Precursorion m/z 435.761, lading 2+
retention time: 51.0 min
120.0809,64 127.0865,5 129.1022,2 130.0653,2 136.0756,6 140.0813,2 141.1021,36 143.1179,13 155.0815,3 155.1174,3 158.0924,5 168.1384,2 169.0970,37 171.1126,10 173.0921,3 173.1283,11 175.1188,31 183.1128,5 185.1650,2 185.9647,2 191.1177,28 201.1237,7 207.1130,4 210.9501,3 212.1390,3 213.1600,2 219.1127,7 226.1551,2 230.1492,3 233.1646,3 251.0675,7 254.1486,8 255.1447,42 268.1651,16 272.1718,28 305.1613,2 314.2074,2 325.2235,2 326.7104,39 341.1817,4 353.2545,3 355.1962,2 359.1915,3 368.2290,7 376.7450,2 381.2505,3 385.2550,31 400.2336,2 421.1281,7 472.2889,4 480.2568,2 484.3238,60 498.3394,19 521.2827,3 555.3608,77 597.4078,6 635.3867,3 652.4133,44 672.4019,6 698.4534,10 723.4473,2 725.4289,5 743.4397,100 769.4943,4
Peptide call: FAPAVLPR
Match confidence: 99%
Modifications: none
Molecular formula: C42H67N11O9
Calculated mass: 869.5123 Da
Organism: Salpingoeca rosetta
Neutral mass: 869.507 Da
Order taken from the database: none
Identified fragments:
175.1188 y1
272.1718 y2
385.2550 y3
484.3238 y4
555.3608 y5
652.4133 y6
326.7104 y6²⁺
723.4473 y7
219.1127 b2
158.0924 y1-NH3
255.1447 y2-NH3
368.2290 y3-NH3
635.3867 y6-NH3
191.1177 a2
141.1021 internal AP-CO
143.1179 internal AV-CO
169.0970 internal AP
171.1126 internal AV
185.1650 internal VL-CO
213.1600 internal VL
268.1651 internal PAV
381.2505 internal PAVL
120.0809 F immonium

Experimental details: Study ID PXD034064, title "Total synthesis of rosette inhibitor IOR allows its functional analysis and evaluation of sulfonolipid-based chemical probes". Digestion enzyme: trypsin.